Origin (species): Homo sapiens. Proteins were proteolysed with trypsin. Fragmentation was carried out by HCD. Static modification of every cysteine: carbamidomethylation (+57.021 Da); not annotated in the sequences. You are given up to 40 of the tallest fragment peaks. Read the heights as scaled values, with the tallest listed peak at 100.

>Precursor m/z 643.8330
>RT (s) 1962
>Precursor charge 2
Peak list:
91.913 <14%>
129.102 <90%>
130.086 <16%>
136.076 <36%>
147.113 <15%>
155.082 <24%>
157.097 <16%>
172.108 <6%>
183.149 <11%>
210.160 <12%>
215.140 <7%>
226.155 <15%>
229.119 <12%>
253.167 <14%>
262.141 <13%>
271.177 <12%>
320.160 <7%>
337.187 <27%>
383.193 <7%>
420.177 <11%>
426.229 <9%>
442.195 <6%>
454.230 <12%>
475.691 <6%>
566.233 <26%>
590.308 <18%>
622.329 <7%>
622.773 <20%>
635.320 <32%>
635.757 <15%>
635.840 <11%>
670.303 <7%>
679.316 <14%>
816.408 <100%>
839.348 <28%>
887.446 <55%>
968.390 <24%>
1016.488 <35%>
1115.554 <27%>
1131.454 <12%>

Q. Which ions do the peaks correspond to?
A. 147.11 y1 | 262.14 y2 | 590.31 y5 | 816.41 y7 | 887.45 y8 | 1016.49 y9 | 1115.55 y10 | 172.11 b1 | 271.18 b2 | 129.10 y1-H2O | 130.09 y1-NH3 | 253.17 b2-H2O | 383.19 b3-NH3 | 454.23 b4-NH3 | 635.32 precursor-NH3^2 | 229.12 internal-VE | 442.20 internal-PETN | 670.30 internal-PETNID

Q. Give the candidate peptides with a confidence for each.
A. (+43.01)-KVEAPETNIDK
Est. probability: 99%